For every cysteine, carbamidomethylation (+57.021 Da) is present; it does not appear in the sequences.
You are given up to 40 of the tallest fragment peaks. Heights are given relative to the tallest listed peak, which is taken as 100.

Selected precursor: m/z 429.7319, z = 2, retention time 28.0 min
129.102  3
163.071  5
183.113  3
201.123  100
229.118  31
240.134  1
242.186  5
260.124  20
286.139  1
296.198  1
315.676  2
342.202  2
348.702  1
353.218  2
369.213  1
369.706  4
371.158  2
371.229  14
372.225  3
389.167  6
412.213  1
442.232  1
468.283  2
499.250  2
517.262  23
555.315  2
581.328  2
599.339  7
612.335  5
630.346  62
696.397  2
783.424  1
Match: DLLKEPSG
Est. probability: 0.99
Next best: none
Chemical formula: C37H63N9O14 | Calculated mass: 857.4494 Da | Precursor error: -0.2 ppm | Neutral mass: 857.449 Da
What each peak is: y(2) (163.07) | y(3) (260.12) | y(4) (389.17) | y(5) (517.26) | y(6) (630.35) | y(6)(2+) (315.68) | b(2) (229.12) | b(3) (342.20) | b(5) (599.34) | b(6) (696.40) | b(6)(2+) (348.70) | b(7) (783.42) | y(4)-H2O (371.16) | y(5)-H2O (499.25) | y(6)-H2O (612.34) | b(5)-H2O (581.33) | a(2) (201.12) | int. LK (242.19) | int. LKE-H2O (353.22) | int. LKE (371.23) | int. KEPS (442.23) | int. LKEP (468.28)

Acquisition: Sample conditions: run type: standard. Fragmentation was carried out by HCD. The peptides are synthetic standards.